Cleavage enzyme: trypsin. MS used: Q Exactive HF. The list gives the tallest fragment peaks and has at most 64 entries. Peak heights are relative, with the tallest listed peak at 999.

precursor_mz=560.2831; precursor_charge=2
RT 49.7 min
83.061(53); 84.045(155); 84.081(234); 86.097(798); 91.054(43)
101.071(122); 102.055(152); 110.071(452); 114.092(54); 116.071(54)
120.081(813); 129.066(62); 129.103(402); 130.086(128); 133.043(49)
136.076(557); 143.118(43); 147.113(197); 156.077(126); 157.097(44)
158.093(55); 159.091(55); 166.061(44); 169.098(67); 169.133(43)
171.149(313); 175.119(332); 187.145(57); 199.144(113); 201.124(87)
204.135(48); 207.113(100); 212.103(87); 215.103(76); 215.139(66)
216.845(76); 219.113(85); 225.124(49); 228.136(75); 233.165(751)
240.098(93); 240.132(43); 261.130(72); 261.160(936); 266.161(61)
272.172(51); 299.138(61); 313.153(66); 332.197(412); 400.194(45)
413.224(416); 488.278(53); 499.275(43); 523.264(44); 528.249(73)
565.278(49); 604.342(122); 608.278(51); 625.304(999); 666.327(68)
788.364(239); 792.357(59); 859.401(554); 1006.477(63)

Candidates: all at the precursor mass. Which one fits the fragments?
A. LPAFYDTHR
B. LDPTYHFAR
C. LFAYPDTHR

C
Number of matched b and y ions: 4 for A, 2 for B and 10 for C.

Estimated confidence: 0.99
Ion assignments: y1 = 175.119, y3 = 413.224, y4 = 528.249, y5 = 625.304, y5^2 = 313.153, y6 = 788.364, y7 = 859.401, y8 = 1006.477, b2 = 261.160, b3 = 332.197, y1-17 = 158.093, y5-17 = 608.278, a2 = 233.165, FA internal = 219.113, imm(L/I) = 86.097, imm(H) = 110.071, imm(F) = 120.081, imm(Y) = 136.076